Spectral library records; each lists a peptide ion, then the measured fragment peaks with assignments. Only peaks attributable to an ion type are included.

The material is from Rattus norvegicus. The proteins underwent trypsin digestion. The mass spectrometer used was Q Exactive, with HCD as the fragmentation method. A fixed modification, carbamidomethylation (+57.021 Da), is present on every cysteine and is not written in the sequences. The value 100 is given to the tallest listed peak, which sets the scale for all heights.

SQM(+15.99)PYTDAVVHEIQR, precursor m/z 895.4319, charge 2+
175.120 17 y1
216.098 76 b2
303.177 16 y2
363.134 30 b3
416.264 11 y3
545.302 10 y4
682.361 31 y5
781.435 28 y6
880.498 16 y7
951.527 24 y8
1066.557 26 y9
1167.608 28 y10
1427.723 100 y12
ID confidence: firm, 99%

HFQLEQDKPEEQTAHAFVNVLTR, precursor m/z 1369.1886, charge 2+
175.120 18 y1
276.166 13 y2
285.135 18 b2
395.184 17 b3-H2O
413.193 16 b3
526.272 22 b4
655.314 24 b5
848.499 16 y7
898.400 83 b7
919.526 20 y8
1026.501 62 b8
1056.580 19 y9
1356.726 17 y12
1360.696 23 prec-NH3(2+)
1711.879 100 y15
1839.976 60 y16
ID confidence: firm, 99%